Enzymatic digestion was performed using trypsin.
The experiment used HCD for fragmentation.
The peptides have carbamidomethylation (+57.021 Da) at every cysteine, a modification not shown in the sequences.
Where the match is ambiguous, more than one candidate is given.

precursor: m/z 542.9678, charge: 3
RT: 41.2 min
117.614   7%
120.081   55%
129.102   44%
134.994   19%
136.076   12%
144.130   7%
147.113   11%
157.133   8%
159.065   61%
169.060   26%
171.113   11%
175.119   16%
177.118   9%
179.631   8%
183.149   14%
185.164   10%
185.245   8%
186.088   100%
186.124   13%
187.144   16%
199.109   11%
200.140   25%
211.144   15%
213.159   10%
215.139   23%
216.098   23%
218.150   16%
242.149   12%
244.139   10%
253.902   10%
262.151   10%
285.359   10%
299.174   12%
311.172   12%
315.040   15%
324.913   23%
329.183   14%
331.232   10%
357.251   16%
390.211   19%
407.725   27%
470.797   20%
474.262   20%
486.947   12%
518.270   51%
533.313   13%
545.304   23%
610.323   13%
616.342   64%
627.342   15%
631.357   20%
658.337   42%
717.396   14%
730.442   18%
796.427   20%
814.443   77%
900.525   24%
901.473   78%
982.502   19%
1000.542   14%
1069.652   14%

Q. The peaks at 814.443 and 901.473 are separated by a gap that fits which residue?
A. Peak-to-peak difference 87.030; matches serine (S), residue mass 87.032.

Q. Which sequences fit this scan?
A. GQLTNIVSPTAATTPR
Certainty: very strong, 99%

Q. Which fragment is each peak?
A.
169.060,b2-NH3
175.119,y1
186.088,b2
299.174,b3
311.172,internal-LTN-H2O
329.183,internal-LTN
407.725,y8++
545.304,y5
610.323,b6-NH3
616.342,y6
627.342,b6
717.396,y7
796.427,b8-NH3
814.443,y8
901.473,y9
1000.542,y10

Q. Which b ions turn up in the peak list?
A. b2, b3 and b6.

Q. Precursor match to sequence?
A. The calculated m/z is 542.9652, so the error is +4.8 ppm.